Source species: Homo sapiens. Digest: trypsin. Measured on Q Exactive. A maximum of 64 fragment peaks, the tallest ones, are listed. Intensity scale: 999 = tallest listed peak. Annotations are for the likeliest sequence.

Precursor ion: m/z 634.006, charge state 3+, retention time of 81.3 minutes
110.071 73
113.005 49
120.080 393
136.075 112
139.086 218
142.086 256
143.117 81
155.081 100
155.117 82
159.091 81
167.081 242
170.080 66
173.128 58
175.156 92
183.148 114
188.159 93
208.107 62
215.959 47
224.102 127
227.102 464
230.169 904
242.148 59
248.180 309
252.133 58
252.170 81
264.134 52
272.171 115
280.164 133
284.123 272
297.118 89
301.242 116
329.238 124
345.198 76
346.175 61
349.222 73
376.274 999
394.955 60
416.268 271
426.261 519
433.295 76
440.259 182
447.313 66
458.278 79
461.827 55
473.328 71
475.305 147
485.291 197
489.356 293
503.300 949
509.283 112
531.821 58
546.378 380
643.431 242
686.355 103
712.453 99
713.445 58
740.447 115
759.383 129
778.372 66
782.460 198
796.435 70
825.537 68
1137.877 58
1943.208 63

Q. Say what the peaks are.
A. 376.27 y1 +K(+229.16), 489.36 y2 +I, 546.38 y3 +G, 643.43 y4 +P, 329.24 b1 +(+229.16)-V, 416.27 b2 +S, 503.30 b3 +S, 712.45 y5-H3PO4, 825.54 y6-H3PO4, 485.29 b3-H2O, 782.46 b6-H3PO4, 301.24 a1, 475.31 a3, 230.17 intact tag

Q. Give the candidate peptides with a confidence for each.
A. (+229.16)-VSSPLS(+79.97)PLS(+79.97)PGIK(+229.16) - 0.99

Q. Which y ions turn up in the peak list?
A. y1, y2, y3 and y4.

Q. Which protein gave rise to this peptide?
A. CTTNBP2 N-terminal-like protein (CTTNBP2NL, Q9P2B4), residues 555 to 567.